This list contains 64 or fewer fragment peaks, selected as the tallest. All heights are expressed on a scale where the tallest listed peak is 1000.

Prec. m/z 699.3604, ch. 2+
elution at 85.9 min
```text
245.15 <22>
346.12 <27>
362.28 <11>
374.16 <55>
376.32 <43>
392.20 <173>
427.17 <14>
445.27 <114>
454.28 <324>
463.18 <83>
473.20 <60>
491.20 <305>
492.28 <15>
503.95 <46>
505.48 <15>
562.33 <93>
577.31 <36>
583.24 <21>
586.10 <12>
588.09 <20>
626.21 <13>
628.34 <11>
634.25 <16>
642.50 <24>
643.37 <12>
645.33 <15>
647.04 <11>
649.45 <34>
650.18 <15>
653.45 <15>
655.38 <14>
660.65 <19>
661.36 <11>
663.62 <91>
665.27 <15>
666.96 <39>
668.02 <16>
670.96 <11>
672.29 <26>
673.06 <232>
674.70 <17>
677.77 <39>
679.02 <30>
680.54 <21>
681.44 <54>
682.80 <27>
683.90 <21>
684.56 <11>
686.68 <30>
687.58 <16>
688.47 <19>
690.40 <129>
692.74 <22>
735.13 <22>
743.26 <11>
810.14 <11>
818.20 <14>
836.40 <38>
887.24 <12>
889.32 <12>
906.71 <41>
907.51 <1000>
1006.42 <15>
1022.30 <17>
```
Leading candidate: EDFVPFTGEK[TMT6plex]
Reliability: firm
Chemical formula: C62[13C]4H97N12[15N]O20
Calculated monoisotopic mass: 1396.7077 Da
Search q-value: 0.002
Organism: Mus musculus
Order taken from the database: E1-D2, P5-T7, G8-E9
Interpreted peaks: 907.51 (y(6)); 454.28 (y(6)++); 491.20 (b(4)); 392.20 (b(3)); 690.40 (precursor-H2O++); 445.27 (y(6)-H2O++); 562.33 (y(3)); 463.18 (a(4)); 473.20 (b(4)-H2O); 374.16 (b(3)-H2O); 503.95 (y(7)++); 376.32 (y(1)); 836.40 (b(7)); 577.31 (y(8)++); 245.15 (b(2)); 492.28 (b(4) 13C)

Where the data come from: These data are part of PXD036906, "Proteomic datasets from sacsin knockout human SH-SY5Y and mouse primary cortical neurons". The sample derives from Mus musculus. The peptides result from digestion with trypsin. The fragments were produced by CID. Fragment tolerance: 0.5 m/z.